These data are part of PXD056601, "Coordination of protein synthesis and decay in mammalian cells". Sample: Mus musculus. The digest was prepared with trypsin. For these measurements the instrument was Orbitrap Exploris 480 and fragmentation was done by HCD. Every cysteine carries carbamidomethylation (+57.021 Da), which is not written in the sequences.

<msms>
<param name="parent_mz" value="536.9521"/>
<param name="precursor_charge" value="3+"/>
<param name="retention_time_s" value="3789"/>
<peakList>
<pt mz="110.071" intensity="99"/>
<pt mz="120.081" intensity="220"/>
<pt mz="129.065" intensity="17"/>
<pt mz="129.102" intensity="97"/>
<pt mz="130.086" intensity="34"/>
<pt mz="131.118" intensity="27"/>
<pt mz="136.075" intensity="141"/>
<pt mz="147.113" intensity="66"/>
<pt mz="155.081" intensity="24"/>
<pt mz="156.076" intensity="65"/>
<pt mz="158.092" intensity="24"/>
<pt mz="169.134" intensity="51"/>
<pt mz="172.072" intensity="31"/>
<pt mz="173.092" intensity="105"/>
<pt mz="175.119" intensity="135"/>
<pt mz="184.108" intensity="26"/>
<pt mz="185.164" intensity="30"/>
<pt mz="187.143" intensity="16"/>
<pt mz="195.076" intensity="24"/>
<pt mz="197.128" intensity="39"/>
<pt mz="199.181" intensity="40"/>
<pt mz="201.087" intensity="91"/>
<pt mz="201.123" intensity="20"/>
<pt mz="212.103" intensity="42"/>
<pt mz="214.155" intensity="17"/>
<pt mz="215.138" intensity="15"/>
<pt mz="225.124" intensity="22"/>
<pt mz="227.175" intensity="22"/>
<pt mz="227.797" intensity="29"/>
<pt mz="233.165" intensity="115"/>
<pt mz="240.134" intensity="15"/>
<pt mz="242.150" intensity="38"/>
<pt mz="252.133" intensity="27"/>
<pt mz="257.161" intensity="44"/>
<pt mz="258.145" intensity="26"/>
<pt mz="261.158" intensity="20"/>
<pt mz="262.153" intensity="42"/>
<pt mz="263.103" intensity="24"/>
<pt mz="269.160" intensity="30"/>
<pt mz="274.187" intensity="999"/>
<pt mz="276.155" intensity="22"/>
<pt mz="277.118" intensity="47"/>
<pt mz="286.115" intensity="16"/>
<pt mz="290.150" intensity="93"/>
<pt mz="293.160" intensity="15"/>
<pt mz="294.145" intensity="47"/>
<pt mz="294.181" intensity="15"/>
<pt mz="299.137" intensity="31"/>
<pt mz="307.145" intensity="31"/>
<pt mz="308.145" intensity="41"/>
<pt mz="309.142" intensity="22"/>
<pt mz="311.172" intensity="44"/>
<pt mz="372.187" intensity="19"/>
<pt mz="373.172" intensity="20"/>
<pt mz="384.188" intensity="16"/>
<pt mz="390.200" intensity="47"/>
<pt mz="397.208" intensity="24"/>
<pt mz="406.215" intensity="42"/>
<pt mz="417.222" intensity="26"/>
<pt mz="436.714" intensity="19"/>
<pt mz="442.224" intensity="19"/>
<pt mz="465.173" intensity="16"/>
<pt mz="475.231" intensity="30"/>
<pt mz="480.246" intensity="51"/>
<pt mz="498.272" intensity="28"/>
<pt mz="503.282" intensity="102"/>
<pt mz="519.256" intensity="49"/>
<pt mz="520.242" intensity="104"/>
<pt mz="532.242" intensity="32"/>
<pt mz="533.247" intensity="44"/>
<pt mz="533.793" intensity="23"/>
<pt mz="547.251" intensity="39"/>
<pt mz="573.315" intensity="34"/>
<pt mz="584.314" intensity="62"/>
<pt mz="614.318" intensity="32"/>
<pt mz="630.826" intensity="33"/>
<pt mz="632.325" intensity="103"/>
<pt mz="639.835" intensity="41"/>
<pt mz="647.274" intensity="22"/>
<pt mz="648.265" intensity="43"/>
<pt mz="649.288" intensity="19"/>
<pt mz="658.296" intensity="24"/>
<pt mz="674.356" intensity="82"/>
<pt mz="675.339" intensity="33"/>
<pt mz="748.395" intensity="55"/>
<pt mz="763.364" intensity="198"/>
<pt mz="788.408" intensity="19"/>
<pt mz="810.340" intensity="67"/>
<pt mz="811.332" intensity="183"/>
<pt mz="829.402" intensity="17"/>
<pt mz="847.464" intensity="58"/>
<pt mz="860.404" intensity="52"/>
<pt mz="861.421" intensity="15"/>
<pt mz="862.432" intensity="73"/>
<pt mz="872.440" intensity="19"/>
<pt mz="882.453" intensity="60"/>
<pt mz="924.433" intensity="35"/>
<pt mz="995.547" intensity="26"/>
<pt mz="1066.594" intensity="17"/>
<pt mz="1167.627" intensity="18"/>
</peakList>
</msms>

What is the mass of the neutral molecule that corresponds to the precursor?
With 1.00728 as the proton mass, (m/z − 1.00728) × 3 = 1607.834 Da.

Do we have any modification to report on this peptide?
Negative.

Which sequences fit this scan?
AELQTALAHTQQAAR, almost certain

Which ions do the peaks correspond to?
ion	m/z
y1	175.119
y5	573.315
y6	674.356
y7^2+	406.215
y8	882.453
y9	995.547
y9^2+	498.272
y10	1066.594
y10^2+	533.793
y11	1167.627
y11^2+	584.314
b2	201.087
b4	442.224
b6	614.318
y1-NH3	158.092
y7-H2O^2+	397.208
y12-NH3^2+	639.835
a2	173.092
H immonium	110.071

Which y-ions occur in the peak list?
y1, y5, y6, y7, y8, y9, y10 and y11.

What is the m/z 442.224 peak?
The ion b4 gives the peak at m/z 442.224; it corresponds to the first 4 residues (AELQ), charge 1+.

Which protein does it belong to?
Golgin subfamily A member 2 (Golga2, Q921M4), residues 231 to 245.